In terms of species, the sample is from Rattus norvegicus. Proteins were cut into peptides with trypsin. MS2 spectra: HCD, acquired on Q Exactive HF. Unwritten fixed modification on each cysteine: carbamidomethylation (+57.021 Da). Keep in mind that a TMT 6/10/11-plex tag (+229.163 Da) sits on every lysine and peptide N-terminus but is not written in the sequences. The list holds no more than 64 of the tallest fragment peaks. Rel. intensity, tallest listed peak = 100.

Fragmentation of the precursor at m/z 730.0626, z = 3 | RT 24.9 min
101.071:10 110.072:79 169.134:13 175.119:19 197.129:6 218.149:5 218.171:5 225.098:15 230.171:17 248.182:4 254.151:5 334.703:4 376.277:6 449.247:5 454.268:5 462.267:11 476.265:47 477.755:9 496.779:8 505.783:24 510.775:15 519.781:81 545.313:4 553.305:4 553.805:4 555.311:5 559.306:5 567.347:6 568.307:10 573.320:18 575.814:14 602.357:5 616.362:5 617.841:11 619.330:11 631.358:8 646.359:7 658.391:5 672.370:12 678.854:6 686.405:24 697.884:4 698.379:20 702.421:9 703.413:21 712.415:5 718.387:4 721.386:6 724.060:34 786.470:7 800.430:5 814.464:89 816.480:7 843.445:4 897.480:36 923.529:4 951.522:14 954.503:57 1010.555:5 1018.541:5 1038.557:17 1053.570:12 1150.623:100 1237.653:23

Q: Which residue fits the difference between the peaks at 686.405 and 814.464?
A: The observed gap, 128.059, agrees with the residue mass of glutamine (Q), 128.059.

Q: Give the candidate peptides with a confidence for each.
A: {"GQGTLQHSPVGPAGPASIER": "near certain, 99%"}

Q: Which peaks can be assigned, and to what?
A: imm. Q 101.07, imm. H 110.07, internal PV-CO 169.13, y1 175.12, internal PV 197.13, internal HS 225.10, tag ion 230.17, internal PVG 254.15, y9²⁺ 449.25, b7²⁺ 476.27, y10²⁺ 477.76, b8-H2O²⁺ 510.78, b8²⁺ 519.78, b4-H2O 555.31, b9-H2O²⁺ 559.31, b9²⁺ 568.31, b4 573.32, y12²⁺ 575.81, b10²⁺ 617.84, y13²⁺ 619.33, b11²⁺ 646.36, y6 672.37, y14-H2O²⁺ 678.85, b5 686.41, b13-H2O²⁺ 721.39, precursor-H2O³⁺ 724.06, a6 786.47, y8 800.43, b6 814.46, y9 897.48, a7 923.53, b7 951.52, y10 954.50, a8 1010.56, b8 1038.56, y11 1053.57, y12 1150.62, y13 1237.65

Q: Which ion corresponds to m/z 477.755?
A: The peak at m/z 477.755 is the ion y10²⁺, which here means the last 10 residues (GPAGPASIER), charge 2+.

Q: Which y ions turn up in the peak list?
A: y1, y6, y8, y9, y10, y11, y12 and y13.